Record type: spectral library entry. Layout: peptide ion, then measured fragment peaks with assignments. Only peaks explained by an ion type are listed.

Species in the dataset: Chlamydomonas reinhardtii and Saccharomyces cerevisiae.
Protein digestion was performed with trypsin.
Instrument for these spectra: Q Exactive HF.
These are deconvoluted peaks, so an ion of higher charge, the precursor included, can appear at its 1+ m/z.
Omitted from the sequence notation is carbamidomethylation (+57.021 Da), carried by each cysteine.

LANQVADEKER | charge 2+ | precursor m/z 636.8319
[1159.576, 165] y10+
[1088.538, 134] y9+
[974.484, 127] y8+
[846.436, 536] y7+
[747.365, 1000] y6+
[676.327, 137] y5+
[561.299, 293] y4+
[544.772, 133] y9++
[299.171, 119] b3+
[185.130, 221] b2+
[175.119, 522] y1+
[157.134, 175] a2+
Confidence: confident

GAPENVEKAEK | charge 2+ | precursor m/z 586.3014
[1171.590, 352] p+
[1043.537, 1000] y9+
[1026.510, 86] y9-NH3+
[946.483, 82] y8+
[817.442, 152] y7+
[604.328, 54] y5+
[341.145, 50] int PEN
[147.113, 132] y1+
[130.087, 65] y1-NH3+
[129.102, 768] y1-H2O+
[129.066, 84] b2+
[101.072, 86] a2+
[84.081, 188] K-NH3 immonium
Confidence: confident

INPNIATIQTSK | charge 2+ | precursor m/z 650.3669
[1072.599, 1000] y10+
[1054.582, 74] y10-H2O+
[975.548, 259] y9+
[861.503, 373] y8+
[820.454, 152] b8-NH3+
[748.419, 766] y7+
[677.382, 420] y6+
[576.335, 149] y5+
[463.251, 152] y4+
[396.225, 94] int PNIA
[335.193, 127] y3+
[325.187, 283] b3+
[228.134, 324] b2+
[212.103, 763] int NP
[211.108, 147] b2-NH3+
[200.140, 118] a2+
Confidence: confident